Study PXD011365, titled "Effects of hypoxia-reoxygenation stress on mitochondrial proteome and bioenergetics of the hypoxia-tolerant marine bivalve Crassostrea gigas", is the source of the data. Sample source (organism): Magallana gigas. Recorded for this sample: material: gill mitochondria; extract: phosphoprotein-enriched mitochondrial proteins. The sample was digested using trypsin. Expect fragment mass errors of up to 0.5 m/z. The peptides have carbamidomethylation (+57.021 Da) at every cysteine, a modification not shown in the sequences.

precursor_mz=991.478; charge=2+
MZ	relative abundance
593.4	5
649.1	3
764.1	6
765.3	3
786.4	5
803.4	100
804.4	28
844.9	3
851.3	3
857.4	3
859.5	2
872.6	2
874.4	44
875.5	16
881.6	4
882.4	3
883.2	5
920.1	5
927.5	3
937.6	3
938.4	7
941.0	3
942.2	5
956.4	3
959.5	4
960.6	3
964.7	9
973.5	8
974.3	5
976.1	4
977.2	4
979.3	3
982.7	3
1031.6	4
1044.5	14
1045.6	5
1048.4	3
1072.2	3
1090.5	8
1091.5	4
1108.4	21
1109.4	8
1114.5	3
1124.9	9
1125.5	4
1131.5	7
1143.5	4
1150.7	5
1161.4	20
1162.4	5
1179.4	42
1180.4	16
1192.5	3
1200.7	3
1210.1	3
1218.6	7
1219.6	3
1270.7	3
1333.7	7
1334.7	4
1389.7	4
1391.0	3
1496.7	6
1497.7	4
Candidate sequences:
#1 AGDIEYDSSGLAPLNNFAK 99%
Modifications: none; Monoisotopic mass: 1980.9429 Da; Bonds covered: 8 of 18; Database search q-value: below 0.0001; Order not fixed by the main ion series: A1-E5, G10-L11, P13-L14, N15-K19
Assigned peaks: 593.4 (y5) | 803.4 (y7) | 874.4 (y8) | 1044.5 (y10) | 1131.5 (y11) | 1218.6 (y12) | 1333.7 (y13) | 1496.7 (y14) | 649.1 (b6) | 764.1 (b7) | 851.3 (b8) | 938.4 (b9) | 1108.4 (b11) | 1179.4 (b12) | 1389.7 (b14) | 786.4 (y7-NH3) | 857.4 (y8-NH3) | 1114.5 (y11-NH3) | 1090.5 (b11-H2O) | 1161.4 (b12-H2O) | 765.3 (b7 M+1) | 804.4 (y7 M+1) | 875.5 (y8 M+1) | 1045.6 (y10 M+1) | 1091.5 (b11-H2O M+1) | 1109.4 (b11 M+1) | 1162.4 (b12-H2O M+1) | 1180.4 (b12 M+1) | 1219.6 (y12 M+1) | 1334.7 (y13 M+1) | 1497.7 (y14 M+1)